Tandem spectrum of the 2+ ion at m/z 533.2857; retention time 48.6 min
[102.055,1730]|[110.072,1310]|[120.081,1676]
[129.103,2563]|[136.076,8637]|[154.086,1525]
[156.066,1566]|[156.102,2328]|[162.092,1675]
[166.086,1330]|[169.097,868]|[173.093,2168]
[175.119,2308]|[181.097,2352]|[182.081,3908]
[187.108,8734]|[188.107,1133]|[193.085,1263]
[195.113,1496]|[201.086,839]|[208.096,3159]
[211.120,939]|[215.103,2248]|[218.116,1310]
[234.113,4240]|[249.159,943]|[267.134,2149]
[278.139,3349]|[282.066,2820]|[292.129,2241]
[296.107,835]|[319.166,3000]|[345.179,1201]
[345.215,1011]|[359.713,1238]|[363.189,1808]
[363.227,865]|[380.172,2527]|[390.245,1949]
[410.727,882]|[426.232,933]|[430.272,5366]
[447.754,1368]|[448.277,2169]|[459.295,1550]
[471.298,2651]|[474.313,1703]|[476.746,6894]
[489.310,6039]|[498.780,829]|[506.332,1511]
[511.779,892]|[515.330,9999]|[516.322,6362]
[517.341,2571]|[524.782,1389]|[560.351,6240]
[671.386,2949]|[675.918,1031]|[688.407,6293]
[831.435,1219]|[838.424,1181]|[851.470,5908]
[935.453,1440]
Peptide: DVYQAVSKR
Confidence: 99%
Elemental formula: C46H76N14O15; Monoisotopic mass: 1064.5615 Da; Precursor mass error: -4.3 ppm; Intensity explained: 32%; Bond coverage: 6 of 8; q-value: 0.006; Organism: Homo sapiens
Fragment annotation:
- immonium Y, 136.08
- y1, 175.12
- a2, 187.11
- b2, 215.10
- y3, 390.25
- y4-H2O, 471.30
- y4, 489.31
- y5, 560.35
- y6-NH3, 671.39
- y6, 688.41
- y7, 851.47

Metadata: Sample: Homo sapiens. Measurement was carried out with no protease digestion. Fragmentation = HCD.